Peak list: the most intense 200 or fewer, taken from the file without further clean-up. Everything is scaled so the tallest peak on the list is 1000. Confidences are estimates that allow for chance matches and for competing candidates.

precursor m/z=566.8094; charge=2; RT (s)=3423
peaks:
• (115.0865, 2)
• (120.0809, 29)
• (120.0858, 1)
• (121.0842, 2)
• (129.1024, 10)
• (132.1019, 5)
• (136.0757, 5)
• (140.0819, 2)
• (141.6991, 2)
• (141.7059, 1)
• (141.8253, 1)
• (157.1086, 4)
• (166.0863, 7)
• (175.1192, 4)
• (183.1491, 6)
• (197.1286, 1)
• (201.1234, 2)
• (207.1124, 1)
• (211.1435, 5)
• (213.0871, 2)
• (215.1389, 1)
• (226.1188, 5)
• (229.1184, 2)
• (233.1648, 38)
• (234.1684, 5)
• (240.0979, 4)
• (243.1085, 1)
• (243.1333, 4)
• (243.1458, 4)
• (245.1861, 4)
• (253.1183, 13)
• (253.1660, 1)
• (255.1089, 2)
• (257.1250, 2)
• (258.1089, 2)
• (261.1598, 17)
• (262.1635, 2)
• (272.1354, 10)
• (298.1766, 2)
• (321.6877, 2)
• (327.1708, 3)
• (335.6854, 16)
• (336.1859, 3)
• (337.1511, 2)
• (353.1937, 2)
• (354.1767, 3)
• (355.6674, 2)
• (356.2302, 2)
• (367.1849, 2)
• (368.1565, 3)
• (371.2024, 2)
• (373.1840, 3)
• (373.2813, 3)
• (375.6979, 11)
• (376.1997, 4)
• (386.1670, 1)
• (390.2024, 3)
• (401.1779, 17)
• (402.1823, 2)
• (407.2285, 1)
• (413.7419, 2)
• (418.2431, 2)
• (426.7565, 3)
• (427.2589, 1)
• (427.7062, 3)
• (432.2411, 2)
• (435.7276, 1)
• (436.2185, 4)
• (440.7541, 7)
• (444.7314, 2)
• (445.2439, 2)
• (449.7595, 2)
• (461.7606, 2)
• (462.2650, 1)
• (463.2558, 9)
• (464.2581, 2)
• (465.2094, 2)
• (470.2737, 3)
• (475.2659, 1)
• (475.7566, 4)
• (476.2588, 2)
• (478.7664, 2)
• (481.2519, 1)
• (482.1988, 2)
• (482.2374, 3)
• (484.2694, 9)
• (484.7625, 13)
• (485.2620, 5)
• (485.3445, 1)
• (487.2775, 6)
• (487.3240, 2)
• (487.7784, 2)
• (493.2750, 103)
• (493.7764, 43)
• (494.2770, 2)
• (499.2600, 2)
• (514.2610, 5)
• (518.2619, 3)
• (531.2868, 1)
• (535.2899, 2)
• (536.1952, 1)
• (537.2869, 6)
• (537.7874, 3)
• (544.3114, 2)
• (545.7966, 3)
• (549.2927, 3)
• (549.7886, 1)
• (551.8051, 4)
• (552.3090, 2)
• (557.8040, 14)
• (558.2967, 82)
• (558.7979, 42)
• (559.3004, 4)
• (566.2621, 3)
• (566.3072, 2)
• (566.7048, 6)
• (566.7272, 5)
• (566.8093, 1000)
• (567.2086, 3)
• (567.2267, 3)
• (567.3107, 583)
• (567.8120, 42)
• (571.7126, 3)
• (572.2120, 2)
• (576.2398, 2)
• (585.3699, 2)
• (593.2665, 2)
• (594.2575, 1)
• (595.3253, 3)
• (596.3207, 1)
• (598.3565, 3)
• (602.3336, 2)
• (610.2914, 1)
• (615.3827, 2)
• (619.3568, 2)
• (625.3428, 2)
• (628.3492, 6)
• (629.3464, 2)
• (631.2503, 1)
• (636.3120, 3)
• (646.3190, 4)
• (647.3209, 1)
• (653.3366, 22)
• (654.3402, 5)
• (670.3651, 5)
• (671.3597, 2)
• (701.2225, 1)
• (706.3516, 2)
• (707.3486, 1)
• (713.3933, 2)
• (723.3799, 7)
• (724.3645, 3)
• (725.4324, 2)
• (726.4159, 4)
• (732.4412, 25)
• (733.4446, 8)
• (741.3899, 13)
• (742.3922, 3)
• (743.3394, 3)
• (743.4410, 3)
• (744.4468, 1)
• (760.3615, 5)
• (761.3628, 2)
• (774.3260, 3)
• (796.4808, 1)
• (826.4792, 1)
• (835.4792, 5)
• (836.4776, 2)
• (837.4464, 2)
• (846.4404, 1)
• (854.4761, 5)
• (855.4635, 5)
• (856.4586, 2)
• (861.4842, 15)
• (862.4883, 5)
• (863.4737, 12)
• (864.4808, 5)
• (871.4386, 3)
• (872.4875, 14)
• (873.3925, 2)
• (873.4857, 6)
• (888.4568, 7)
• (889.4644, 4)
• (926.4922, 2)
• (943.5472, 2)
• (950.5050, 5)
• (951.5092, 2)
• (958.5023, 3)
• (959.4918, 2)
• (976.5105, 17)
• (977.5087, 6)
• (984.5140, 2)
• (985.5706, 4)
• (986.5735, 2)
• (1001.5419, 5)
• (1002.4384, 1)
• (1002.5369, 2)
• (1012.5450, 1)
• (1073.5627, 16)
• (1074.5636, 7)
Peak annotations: 166.0863 [y1 +F] | 253.1183 [y2 +S] | 463.2558 [y4 +PL] | 619.3568 [y5 +R] | 732.4412 [y6 +I] | 861.4842 [y7 +E] | 976.5105 [y8 +D] | 272.1354 [b2 +RD] | 401.1779 [b3 +E] | 514.2610 [b4 +I] | 670.3651 [b5 +R] | 335.6854 [b5(2+)] | 440.7541 [b7(2+) +PL] | 484.2694 [b8(2+) +S] | 445.2439 [y4-18] | 602.3336 [y5-17] | 958.5023 [y8-18] | 959.4918 [y8-17] | 255.1089 [b2-17] | 653.3366 [b5-17] | 327.1708 [b5-17(2+)] | 375.6979 [b6-17(2+)] | 863.4737 [b7-17] | 432.2411 [b7-17(2+)] | 950.5050 [b8-17] | 475.2659 [b8-18(2+)] | 475.7566 [b8-17(2+)] | 373.1840 [a3] | 557.8040 [precursor-18(2+)] | 558.2967 [precursor-17(2+)] | 566.8093 [precursor(2+)] | 183.1491 [int(PL-28)] | 201.1234 [int(LS)] | 211.1435 [int(PL)] | 215.1389 [int(EI-28)] | 243.1333 [int(EI)] | 298.1766 [int(PLS)] | 120.0809 [imm(F)] | 121.0842 [imm(F) 13C] | 336.1859 [b5(2+) 13C] | 376.1997 [b6-17(2+) 13C] | 402.1823 [b3 13C] | 464.2581 [y4 13C] | 476.2588 [b8-17(2+) 13C] | 558.7979 [precursor-17(2+) 13C] | 559.3004 [precursor-17(2+) 13C2] | 567.3107 [precursor(2+) 13C] | 567.8120 [precursor(2+) 13C2] | 654.3402 [b5-17 13C] | 733.4446 [y6 13C] | 862.4883 [y7 13C] | 864.4808 [b7-17 13C] | 951.5092 [b8-17 13C] | 977.5087 [y8 13C]
Assignment: RDEIRPLSF
How sure: almost certain, 99%
PTMs: none
Share of listed intensity explained: 77%
Protein's organism: Homo sapiens
Observed mass: 1131.604 Da
Likely interfering peptide: FLEQQNKLL [z=2] - 132.1019 [y1] | 245.1861 [y2] | 261.1598 [b2] | 373.2813 [y3] | 390.2024 [b3] | 487.3240 [y4] | 518.2619 [b4] | 615.3827 [y5] | 646.3190 [b5] | 743.4410 [y6] | 760.3615 [b6] | 872.4875 [y7] | 888.4568 [b7] | 985.5706 [y8] | 1001.5419 [b8]

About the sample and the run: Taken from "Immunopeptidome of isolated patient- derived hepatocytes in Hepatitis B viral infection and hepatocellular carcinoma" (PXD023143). Sample source (organism): Homo sapiens. Sample conditions: extract: HLA-I bound peptides (immunoprecipitation). Which protease was used? None; the peptides were measured undigested. Instrument: Orbitrap Fusion Lumos; fragmentation: HCD.